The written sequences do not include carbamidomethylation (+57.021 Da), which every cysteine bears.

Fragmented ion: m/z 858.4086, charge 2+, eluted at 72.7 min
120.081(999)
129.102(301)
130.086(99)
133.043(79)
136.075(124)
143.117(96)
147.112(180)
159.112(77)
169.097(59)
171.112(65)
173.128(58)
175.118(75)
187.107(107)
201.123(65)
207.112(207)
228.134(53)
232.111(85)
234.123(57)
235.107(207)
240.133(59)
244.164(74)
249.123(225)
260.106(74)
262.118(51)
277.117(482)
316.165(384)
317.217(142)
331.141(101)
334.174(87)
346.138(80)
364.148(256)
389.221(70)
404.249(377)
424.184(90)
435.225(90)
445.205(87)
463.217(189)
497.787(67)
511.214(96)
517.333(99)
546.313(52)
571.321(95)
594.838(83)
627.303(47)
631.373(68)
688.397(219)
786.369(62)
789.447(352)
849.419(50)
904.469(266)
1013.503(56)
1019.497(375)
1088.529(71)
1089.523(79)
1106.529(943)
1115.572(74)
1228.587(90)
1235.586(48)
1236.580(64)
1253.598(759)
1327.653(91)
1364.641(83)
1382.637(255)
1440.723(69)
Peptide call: VSFEFSDDTGNISGLK
Assignment confidence: 0.99
Mods: none
Theoretical neutral mass: 1714.8050 Da
Mass error: -1.4 ppm
Backbone bonds with an ion: 13 of 15
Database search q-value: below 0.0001
Precursor neutral mass: 1714.803 Da
Interpreted peaks: 120.081 is imm F; 1106.529 is y11; 1253.598 is y12; 277.117 is internal-FE; 316.165 is b3-H2O; 404.249 is y4; 1019.497 is y10; 789.447 is y8; 129.102 is y1-H2O; 904.469 is y9; 364.148 is internal-SFE; 1382.637 is y13; 249.123 is internal-FE-CO; 688.397 is y7; 235.107 is internal-SF; 207.112 is internal-SF-CO; 463.217 is b4; 147.112 is y1; 317.217 is y3; 187.107 is b2; 130.086 is y1-NH3; 517.333 is y5; 511.214 is internal-SFEF; 143.117 is internal-GL-CO; 424.184 is internal-FEF; 435.225 is a4; 445.205 is b4-H2O; 334.174 is b3; 346.138 is internal-SFE-H2O; 159.112 is a2; 631.373 is y6; 171.112 is internal-GL; 201.123 is internal-IS; 1236.580 is y12-NH3; 169.097 is b2-H2O; 173.128 is internal-IS-CO; 228.134 is internal-NI; 1235.586 is y12-H2O; 627.303 is y12²⁺

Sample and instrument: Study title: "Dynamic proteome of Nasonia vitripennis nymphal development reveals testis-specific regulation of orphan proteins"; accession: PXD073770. Biological source: Nasonia vitripennis. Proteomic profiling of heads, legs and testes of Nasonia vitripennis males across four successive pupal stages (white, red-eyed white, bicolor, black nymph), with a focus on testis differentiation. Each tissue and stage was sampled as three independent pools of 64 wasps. Digest: trypsin. For these measurements the instrument was Q Exactive HF.